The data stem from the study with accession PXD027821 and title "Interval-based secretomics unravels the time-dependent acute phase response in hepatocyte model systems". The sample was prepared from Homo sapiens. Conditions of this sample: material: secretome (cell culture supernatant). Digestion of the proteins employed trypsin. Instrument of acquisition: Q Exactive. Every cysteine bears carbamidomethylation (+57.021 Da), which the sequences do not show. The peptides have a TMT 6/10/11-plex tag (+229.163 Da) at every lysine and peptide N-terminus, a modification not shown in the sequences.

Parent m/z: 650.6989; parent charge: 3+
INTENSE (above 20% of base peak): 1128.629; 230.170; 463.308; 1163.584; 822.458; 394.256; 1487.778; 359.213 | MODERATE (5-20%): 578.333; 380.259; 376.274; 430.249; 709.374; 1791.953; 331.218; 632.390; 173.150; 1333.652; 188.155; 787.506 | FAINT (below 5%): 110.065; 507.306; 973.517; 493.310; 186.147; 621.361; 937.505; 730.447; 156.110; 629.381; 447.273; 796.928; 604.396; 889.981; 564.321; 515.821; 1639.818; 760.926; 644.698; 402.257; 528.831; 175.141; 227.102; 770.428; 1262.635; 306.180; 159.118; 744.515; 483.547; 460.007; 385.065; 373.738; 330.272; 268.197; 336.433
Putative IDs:
- EAKPEDLMDSK (95%)
Formula: C76[13C]12H147N16[15N]3O27S; Monoisotopic mass: 1949.0748 Da; Mass error: +0.0 ppm; Backbone bonds with an ion: 9 of 10; From protein: Vesicle-associated membrane protein-associated protein B/C (VAPB, O95292); Protein's organism: Homo sapiens; Neutral mass: 1949.075 Da
Fragment ions:
- y1 +K, 376.274
- y2 +S, 463.308
- y3 +D, 578.333
- y4 +M, 709.374
- y5 +L, 822.458
- y8 +PED, 1163.584
- y9^2 +K, 760.926
- b1 +E, 359.213
- b2 +A, 430.249
- b3 +K, 787.506
- b3^2, 394.256
- b5^2 +PE, 507.306
- b6 +D, 1128.629
- b7^2 +L, 621.361
- b9 +MD, 1487.778
- a1, 331.218
- a2, 402.257
- p-H2O^3, 644.698
- PE internal, 227.102
- cleaved tag, 230.170